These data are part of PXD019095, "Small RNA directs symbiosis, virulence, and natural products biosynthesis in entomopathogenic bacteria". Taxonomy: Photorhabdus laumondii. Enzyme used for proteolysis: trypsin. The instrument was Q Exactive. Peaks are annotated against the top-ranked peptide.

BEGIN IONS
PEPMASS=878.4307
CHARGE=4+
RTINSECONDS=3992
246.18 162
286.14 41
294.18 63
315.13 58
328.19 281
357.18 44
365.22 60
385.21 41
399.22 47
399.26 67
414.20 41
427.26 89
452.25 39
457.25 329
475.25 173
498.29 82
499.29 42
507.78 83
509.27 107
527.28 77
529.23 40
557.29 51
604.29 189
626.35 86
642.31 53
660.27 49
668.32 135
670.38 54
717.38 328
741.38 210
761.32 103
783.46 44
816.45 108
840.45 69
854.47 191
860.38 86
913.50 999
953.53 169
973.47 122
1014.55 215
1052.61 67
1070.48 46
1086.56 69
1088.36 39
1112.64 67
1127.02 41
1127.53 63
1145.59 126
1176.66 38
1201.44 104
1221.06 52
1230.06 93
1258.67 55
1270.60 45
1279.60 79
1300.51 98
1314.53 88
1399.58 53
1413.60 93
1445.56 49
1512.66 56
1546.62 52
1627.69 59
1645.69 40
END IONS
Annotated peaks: 246.18 (y2) | 475.25 (y5) | 604.29 (y6) | 717.38 (y7) | 816.45 (y8) | 913.50 (y9) | 457.25 (y9 2+) | 1014.55 (y10) | 507.78 (y10 2+) | 1145.59 (y11) | 1258.67 (y12) | 1230.06 (y23 2+) | 1279.60 (y24 2+) | 328.19 (b3) | 427.26 (b4) | 498.29 (b5) | 626.35 (b6) | 741.38 (b7) | 854.47 (b8) | 953.53 (b9) | 1052.61 (b10) | 1070.48 (b20 2+) | 1127.02 (b21 2+) | 1221.06 (y23-H2O 2+) | 1270.60 (y24-H2O 2+) | 399.26 (a4) | 286.14 (int(DVA)) | 315.13 (int(AQD)) | 357.18 (int(QDL)) | 385.21 (int(VDVA)) | 399.22 (int(DGIL)) | 414.20 (int(DVAQ)) | 499.29 (b5 M+1) | 1127.53 (b21 2+ M+1)
Peptide: LVDVAQDLVVTEDDC[Carbamidomethyl]GTHDGILMTPVIEGGDVK
Probability: 99%
Chemical formula: C149H244N38O55S2; Calculated monoisotopic mass: 3509.6906 Da; Explained intensity: 70%; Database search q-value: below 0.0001; Taxon: Photorhabdus laumondii; Observed mass: 3509.694 Da